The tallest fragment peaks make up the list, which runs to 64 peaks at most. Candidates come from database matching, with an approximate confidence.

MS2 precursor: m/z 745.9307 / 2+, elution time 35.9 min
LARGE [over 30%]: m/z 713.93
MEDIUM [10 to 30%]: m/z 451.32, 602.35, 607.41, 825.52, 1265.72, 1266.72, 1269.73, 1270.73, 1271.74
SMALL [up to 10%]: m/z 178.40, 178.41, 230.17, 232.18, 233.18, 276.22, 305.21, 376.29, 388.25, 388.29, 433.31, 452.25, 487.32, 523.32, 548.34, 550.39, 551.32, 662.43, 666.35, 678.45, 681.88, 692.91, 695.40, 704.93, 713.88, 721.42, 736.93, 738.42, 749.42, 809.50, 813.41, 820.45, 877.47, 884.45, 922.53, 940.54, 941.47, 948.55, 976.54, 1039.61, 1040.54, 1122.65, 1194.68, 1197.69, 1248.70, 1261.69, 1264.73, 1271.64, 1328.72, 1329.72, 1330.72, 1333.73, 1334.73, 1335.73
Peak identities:
451.32: y1 +K[+304.2071]
550.39: y2 +V
607.41: y3 +G
678.45: y4 +A
825.52: y5 +F
940.54: y6 +D
1039.61: y7 +V
452.25: b1 +[+304.2071]-M[+15.9949]
551.32: b2 +V
666.35: b3 +D
813.41: b4 +F
884.45: b5 +A
941.47: b6 +G
1040.54: b7 +V
433.31: y1-H2O
922.53: y6-H2O
487.32: b2-CH4SO
602.35: b3-CH4SO
749.42: b4-CH4SO
820.45: b5-CH4SO
877.47: b6-CH4SO
976.54: b7-CH4SO
523.32: a2
713.93: prec-CH4SO++
736.93: prec-H2O++
305.21: tag ion
First choice: [+304.2071]-M[+15.9949]VDFAGVK[+304.2071] (confident)
Modifications: a TMTpro tag on the N-terminus, oxidation on M1 and a TMTpro tag on K8; Theoretical neutral mass: 1489.8460 Da; Precursor error: +0.6 ppm; From protein: Catechol O-methyltransferase (COMT, P21964); Residues: 152-159; Observed mass: 1489.847 Da

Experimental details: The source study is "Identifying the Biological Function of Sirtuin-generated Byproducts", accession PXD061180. The sample under study is from Homo sapiens. Experimental condition: strain: HCT116; material: cell lysate; extract: soluble fraction after 48-58 °C heat gradient; multiplexed treatments: water control, O-acetyl-ADP-ribose, ADP-ribose, nicotinamide, NAD, AMP (1 mM each). The proteins underwent trypsin digestion. The measurements used Orbitrap Fusion Lumos as the mass spectrometer and HCD for fragmentation.